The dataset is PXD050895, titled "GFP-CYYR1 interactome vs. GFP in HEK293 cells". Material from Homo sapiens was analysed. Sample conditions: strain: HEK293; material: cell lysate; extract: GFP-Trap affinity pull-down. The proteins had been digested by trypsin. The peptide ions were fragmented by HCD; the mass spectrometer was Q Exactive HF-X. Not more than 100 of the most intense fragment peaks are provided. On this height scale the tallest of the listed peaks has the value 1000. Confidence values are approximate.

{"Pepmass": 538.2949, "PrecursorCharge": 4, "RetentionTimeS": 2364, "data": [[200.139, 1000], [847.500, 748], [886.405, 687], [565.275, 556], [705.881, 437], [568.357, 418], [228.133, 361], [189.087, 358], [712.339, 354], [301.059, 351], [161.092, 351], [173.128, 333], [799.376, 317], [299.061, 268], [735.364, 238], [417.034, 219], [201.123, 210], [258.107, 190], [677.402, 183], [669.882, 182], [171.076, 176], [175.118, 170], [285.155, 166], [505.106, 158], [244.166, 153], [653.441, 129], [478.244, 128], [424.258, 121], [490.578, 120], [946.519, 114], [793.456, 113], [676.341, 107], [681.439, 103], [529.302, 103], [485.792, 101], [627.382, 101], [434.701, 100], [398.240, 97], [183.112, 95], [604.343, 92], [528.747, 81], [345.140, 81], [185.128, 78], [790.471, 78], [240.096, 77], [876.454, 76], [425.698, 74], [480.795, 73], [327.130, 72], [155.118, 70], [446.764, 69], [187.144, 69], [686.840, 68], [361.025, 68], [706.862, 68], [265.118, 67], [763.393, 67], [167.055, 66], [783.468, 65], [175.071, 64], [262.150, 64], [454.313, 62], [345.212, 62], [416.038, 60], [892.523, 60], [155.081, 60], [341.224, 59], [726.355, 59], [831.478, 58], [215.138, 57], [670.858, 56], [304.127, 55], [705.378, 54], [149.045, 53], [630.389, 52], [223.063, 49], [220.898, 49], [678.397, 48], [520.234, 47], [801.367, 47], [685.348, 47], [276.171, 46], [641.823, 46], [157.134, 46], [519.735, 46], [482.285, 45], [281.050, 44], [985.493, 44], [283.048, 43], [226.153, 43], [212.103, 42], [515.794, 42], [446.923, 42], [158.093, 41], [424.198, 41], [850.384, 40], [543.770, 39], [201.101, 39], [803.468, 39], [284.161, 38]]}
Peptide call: RALLNLPGTQTSGEAKDGPPK [90%]
Modifications: none | Formula: C92H156N28O31 | Calculated monoisotopic mass: 2149.1491 Da | Cleavages seen: 8 of 20 | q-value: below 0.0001 | Source protein: Target of EGR1 protein 1 (TOE1, Q96GM8) | Position in protein: 347-367 | Protein's organism: Homo sapiens | Precursor neutral mass: 2149.150 Da | Order not shown by the fragments: R1-L4, G8-Q10, S12-D17, G18-P19, P20-K21
Matched peaks:
226.15	y2-H2O+
244.17	y2+
276.17	b5-NH3++
398.24	y4+
454.31	b4+
490.58	y15+++
543.77	y11++
568.36	b5+
653.44	a6+
681.44	b6+
686.84	y14++
726.36	y15-H2O++
735.36	y15++
985.49	y10+
Further peaks fit a co-eluting peptide: STSSFSCLSR, charge 2, m/z 537.75; its peaks: y1+ 175.12, b2+ 189.09, y2+ 262.15, y4+ 478.24, y5+ 565.28, y6+ 712.34, y7+ 799.38, y8+ 886.41